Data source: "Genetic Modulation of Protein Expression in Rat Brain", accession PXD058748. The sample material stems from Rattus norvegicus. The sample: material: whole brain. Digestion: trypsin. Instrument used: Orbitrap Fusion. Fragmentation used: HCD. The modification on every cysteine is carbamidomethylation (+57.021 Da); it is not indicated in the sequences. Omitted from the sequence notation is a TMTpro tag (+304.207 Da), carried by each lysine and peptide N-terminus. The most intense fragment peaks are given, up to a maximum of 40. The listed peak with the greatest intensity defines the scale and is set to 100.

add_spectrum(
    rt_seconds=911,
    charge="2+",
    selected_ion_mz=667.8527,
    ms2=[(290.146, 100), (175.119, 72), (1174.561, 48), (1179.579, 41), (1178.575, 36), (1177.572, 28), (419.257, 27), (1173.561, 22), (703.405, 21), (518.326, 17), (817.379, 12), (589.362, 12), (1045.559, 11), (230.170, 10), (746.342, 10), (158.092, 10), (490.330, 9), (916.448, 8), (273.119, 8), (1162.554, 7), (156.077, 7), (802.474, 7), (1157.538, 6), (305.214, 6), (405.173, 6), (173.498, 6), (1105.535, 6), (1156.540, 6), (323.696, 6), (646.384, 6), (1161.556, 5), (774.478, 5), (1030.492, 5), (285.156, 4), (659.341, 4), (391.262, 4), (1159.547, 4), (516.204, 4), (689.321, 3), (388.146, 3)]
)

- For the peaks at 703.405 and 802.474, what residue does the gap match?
  gap=99.069; residue=valine (V); residue mass=99.068

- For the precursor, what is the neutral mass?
  1333.691 Da [(m/z − 1.00728) × 2].

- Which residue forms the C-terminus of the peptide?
  R = arginine.

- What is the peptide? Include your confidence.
  NVAGGVQDDR
ID confidence: very strong

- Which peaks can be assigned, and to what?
  175.119 (y1); 290.146 (y2); 405.173 (y3); 689.321 (y6); 746.342 (y7); 817.379 (y8); 916.448 (y9); 419.257 (b1); 518.326 (b2); 589.362 (b3); 646.384 (b4); 703.405 (b5); 802.474 (b6); 1045.559 (b8); 158.092 (y1-NH3); 273.119 (y2-NH3); 388.146 (y3-NH3); 516.204 (y4-NH3); 391.262 (a1); 490.330 (a2); 774.478 (a6); 659.341 (precursor-NH3^2+); 285.156 (int GVQ); 305.214 (tag ion)

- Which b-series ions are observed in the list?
  b1, b2, b3, b4, b5, b6 and b8.